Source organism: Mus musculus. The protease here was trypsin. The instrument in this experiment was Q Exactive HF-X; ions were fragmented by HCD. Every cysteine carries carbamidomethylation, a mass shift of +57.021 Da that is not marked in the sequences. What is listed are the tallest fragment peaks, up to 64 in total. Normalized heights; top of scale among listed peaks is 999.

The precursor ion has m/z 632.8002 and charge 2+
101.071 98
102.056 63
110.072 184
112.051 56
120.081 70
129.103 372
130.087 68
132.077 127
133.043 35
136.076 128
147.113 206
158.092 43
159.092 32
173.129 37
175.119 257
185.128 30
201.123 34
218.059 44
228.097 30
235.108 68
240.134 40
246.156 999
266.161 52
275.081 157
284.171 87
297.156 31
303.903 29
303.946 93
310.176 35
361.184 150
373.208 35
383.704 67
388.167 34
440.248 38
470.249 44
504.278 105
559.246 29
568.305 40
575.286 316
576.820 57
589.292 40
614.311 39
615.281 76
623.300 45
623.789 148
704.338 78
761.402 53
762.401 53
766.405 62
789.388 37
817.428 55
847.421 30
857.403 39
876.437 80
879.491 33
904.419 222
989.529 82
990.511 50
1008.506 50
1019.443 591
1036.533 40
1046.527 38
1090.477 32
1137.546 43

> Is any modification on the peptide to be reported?
No, none to report.

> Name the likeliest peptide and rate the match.
DFQRELDDAR
Estimated probability: 0.99

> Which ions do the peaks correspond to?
[(101.071, "immonium Q"), (102.056, "immonium E"), (120.081, "immonium F"), (158.092, "y1-NH3"), (175.119, "y1"), (235.108, "a2"), (246.156, "y2"), (361.184, "y3"), (575.286, "y9²⁺"), (589.292, "y5"), (623.789, "prec-H2O²⁺"), (789.388, "b6"), (857.403, "y7-NH3"), (904.419, "b7"), (1019.443, "b8"), (1090.477, "b9")]

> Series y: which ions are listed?
y1, y2, y3, y5 and y9.

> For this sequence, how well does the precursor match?
Using the theoretical m/z of 632.7995, one obtains an error of +1.2 ppm.